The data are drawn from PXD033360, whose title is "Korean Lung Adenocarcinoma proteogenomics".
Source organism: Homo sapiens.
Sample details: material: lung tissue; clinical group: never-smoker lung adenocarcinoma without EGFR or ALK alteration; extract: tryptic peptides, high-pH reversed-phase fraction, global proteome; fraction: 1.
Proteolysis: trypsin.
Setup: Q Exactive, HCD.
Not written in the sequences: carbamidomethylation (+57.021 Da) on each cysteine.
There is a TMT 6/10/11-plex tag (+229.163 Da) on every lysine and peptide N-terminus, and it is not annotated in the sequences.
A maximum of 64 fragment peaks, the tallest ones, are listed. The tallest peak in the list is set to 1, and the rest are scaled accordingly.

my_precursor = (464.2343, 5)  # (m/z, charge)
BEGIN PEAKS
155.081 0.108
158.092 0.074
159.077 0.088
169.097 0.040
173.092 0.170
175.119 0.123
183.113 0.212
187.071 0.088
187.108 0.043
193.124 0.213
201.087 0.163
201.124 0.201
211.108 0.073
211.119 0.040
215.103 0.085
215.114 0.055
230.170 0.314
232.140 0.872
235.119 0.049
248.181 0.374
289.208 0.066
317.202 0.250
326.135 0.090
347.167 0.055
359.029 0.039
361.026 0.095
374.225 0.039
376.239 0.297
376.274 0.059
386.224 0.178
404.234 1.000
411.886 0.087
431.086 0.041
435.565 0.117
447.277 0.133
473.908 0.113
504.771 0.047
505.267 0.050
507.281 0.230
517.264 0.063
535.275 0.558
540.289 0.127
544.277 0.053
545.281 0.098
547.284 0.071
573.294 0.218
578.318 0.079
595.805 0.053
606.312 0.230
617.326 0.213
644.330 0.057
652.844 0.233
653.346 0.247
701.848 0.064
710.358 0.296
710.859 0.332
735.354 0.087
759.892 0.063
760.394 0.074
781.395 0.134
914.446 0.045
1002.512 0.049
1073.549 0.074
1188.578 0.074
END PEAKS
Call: SSMAEVDAAM(ox)AARPHSIDGR, 90%
PTMs: oxidation on M10 | Chemical formula: C91[13C]4H158N29[15N]O33S2 | Explained intensity: 60% | Backbone bonds with an ion: 12 of 19 | Organism: Homo sapiens | Measured neutral mass: 2316.135 Da
Ion assignments: 158.092: y1-NH3 | 159.077: internal-DA-CO | 173.092: internal-AE-CO | 175.119: y1 | 183.113: internal-SI-H2O | 187.071: internal-DA | 187.108: internal-VD-CO | 201.087: internal-AE | 201.124: internal-SI | 215.103: internal-VD | 215.114: y2-NH3 | 230.170: cleaved tag | 232.140: y2 | 235.119: internal-PH | 289.208: a1 | 317.202: b1 | 347.167: y3 | 376.239: a2 | 386.224: b2-H2O | 404.234: b2 | 504.771: y9^2 | 507.281: a3 | 517.264: b3-H2O | 535.275: b3 | 540.289: y10^2 | 547.284: y5 | 578.318: a4 | 606.312: b4 | 735.354: b5 | 781.395: y7